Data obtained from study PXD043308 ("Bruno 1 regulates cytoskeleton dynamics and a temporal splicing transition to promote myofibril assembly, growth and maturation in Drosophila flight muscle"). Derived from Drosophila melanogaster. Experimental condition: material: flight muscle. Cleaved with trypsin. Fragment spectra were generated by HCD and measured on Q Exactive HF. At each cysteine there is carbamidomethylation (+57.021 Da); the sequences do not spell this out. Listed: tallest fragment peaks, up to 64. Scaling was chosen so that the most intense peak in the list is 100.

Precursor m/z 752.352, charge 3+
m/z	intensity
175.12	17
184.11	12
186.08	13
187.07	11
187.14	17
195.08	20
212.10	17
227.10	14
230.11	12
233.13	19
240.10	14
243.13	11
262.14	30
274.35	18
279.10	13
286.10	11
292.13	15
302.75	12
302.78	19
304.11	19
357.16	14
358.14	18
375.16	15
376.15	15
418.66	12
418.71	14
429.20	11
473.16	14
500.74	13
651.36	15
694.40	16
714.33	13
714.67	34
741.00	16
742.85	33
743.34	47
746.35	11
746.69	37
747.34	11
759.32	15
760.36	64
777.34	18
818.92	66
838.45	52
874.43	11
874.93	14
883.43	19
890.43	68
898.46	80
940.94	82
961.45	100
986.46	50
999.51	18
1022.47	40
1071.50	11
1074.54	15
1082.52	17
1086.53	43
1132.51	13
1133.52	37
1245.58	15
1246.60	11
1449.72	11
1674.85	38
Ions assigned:
  262.14 y2
  760.36 y6
  986.46 y8
  818.92 y14(2+)
  883.43 y15(2+)
  940.94 y16(2+)
  1022.47 y17(2+)
  714.33 y18(3+)
  212.10 b2
  375.16 b3
  743.34 y6-NH3
  874.43 y15-H2O(2+)
  874.93 y15-NH3(2+)
  195.08 b2-NH3
  357.16 b3-H2O
  358.14 b3-NH3
  473.16 b4-NH3
  184.11 a2
  746.35 p-H2O(3+)
  746.69 p-NH3(3+)
  376.15 internal PYD
  651.36 internal PDRPGK
Sequence: NPYDEPDRPGKPEPTNWDK
Match confidence: very likely
Modifications: none; Chemical formula: C99H143N27O34; Share of listed intensity explained: 40%; Cleavages seen: 8 of 18; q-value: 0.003; Organism: Drosophila melanogaster; Order not fixed by the main ion series: P6-K11, P12-E13, P14-W17, D18-K19